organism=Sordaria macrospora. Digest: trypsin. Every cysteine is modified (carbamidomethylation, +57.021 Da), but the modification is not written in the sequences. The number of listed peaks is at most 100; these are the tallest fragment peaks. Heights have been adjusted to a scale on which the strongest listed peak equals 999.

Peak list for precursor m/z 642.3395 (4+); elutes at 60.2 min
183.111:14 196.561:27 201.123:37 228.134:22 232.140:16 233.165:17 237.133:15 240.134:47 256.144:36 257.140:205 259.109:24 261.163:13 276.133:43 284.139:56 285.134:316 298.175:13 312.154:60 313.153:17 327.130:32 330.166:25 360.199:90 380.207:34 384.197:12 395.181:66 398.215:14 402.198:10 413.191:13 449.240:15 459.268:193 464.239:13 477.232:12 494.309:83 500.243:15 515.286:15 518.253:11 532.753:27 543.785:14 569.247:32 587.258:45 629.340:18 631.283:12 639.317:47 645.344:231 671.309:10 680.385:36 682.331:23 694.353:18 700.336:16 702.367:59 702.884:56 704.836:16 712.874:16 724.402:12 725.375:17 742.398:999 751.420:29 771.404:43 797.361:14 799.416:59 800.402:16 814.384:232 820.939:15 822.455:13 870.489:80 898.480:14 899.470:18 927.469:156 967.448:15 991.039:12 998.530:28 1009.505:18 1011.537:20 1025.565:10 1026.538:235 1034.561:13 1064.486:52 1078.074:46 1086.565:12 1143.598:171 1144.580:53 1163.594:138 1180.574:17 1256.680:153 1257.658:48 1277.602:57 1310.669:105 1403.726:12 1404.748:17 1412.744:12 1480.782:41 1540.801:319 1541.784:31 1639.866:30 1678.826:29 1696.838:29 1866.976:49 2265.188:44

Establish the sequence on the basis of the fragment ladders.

The 4+ precursor at m/z 642.3395 corresponds to a neutral mass of 2565.329 Da.

The y-ion series, read from the C-terminus, with a start of 19.018 (water plus a proton):
y2 232.140: +213.122 = perhaps G + R, or N + V (order unknown)
y3 360.199: +128.059 = Q
y4 459.268: +99.069 = V
y5 645.344: +186.076 = W
y6 742.398: +97.054 = P
y7 870.489: +128.091 = K
y9 1086.565: +216.076 = perhaps D + T, or E + S (order unknown)
y10 1143.598: +57.033 = G
y11 1256.680: +113.082 = L/I
y13 1540.801: +284.121 = perhaps F + H (order unknown)
y14 1639.866: +99.065 = V
y16 1866.976: +227.110 = perhaps L/I + N, or Q + V (order unknown)
MH+ - last y ion: 699.36 = a gap, left open

b ladder as read from the N-terminus, with a proton (1.007) as the base:
b2 285.134: +284.127 = perhaps F + H (order unknown)
b3 413.191: +128.057 = Q
b5 587.258: +174.067 = a gap consistent with S + S
b6 700.336: +113.078 = L/I
b7 814.384: +114.048 = N
b8 927.469: +113.085 = L/I
b9 1026.538: +99.069 = V
b10 1163.594: +137.056 = H
b11 1310.669: +147.075 = F
b13 1480.782: +170.113 = perhaps A + V, or G + L/I (order unknown)
b15 1696.838: +216.056 = perhaps D + T, or E + S (order unknown)

Combined: {284.127}Q{174.067}LNLVHFLG{216.056}KPWVQ{213.122}. These steps give only the mass of each gap. Leu and Ile weigh the same, so both are written L.

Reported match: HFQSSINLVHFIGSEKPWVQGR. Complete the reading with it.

HF weighs 284.127, for the gap of 284.127.
SS weighs 174.064, for the gap of 174.067.
SE weighs 216.075, for the gap of 216.056.
GR weighs 213.123, for the gap of 213.122.
The whole peptide comes to 2565.324 Da, against 2565.329 measured.

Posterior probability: 99%
Ion assignments:
232.140 → y2
360.199 → y3
459.268 → y4
645.344 → y5
742.398 → y6
870.489 → y7
1086.565 → y9
543.785 → y9++
1143.598 → y10
1256.680 → y11
1403.726 → y12
702.367 → y12++
1540.801 → y13
1639.866 → y14
1866.976 → y16
285.134 → b2
413.191 → b3
587.258 → b5
700.336 → b6
814.384 → b7
927.469 → b8
464.239 → b8++
1026.538 → b9
1163.594 → b10
1310.669 → b11
1480.782 → b13
1696.838 → b15
725.375 → y6-NH3
2265.188 → y20-NH3
395.181 → b3-H2O
569.247 → b5-H2O
682.331 → b6-H2O
797.361 → b7-NH3
1009.505 → b9-NH3
1678.826 → b15-H2O
257.140 → a2
899.470 → a8
183.111 → SI-H2O internal
201.123 → SI internal
228.134 → IN internal
237.133 → VH internal
256.144 → PW-CO internal
276.133 → FQ internal
284.139 → PW internal
402.198 → SSIN internal
Further peaks fit a co-eluting peptide: YGPSLMPGGDEAAWPHIK [z=3] - y4 494.309, y5 680.385, y6 751.420, y11 1180.574